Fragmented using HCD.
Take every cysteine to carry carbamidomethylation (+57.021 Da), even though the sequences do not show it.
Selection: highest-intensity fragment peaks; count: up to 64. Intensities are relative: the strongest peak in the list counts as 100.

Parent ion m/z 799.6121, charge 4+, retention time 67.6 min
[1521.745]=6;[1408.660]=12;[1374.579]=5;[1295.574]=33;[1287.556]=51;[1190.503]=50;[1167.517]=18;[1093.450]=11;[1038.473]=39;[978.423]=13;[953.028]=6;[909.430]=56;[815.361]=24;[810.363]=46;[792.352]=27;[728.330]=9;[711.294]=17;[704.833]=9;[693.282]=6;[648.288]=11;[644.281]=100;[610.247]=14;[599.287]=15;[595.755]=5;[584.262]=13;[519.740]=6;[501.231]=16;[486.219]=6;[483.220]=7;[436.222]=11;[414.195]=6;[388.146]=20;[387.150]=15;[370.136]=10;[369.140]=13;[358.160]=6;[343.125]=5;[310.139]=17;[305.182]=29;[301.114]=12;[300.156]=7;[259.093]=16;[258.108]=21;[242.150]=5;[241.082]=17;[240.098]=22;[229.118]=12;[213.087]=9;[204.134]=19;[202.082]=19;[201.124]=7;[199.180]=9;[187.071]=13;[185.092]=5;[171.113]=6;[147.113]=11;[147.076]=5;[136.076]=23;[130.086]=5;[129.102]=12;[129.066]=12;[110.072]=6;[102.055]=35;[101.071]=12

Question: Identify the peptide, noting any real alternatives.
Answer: DIDHETVVEEQIIGENSPPDYSEYMTGK
Probability correct: 99%

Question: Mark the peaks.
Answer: {"101.07": "Imm-Q", "102.06": "Imm-E", "110.07": "Imm-H", "129.10": "y1-H2O+", "130.09": "y1-NH3+", "136.08": "Imm-Y", "147.11": "y1+", "171.11": "int IG", "185.09": "int SP", "187.07": "int GE", "201.12": "a2+", "202.08": "int NS", "204.13": "y2+", "213.09": "int PD", "229.12": "b2+", "240.10": "int EQ-H2O", "241.08": "int EE-H2O", "242.15": "int QI", "258.11": "int EQ", "259.09": "int EE", "300.16": "int IGE", "301.11": "int GEN", "305.18": "y3+", "310.14": "int PPD", "358.16": "int VEE", "369.14": "int EEQ-H2O", "387.15": "int EEQ", "388.15": "int GENS", "414.20": "int IGEN", "436.22": "y4+", "486.22": "int VEEQ", "519.74": "b9++", "584.26": "b10++", "595.76": "y10++", "599.29": "y5+", "610.25": "b5+", "644.28": "y11++", "648.29": "b11++", "693.28": "b6-H2O+", "704.83": "b12++", "711.29": "b6+", "728.33": "y6+", "792.35": "b7-H2O+", "810.36": "b7+", "815.36": "y7+", "909.43": "b8+", "978.42": "y8+", "1038.47": "b9+", "1093.45": "y9+", "1167.52": "b10+", "1190.50": "y10+", "1287.56": "y11+", "1295.57": "b11+", "1374.58": "y12+", "1408.66": "b12+", "1521.75": "b13+"}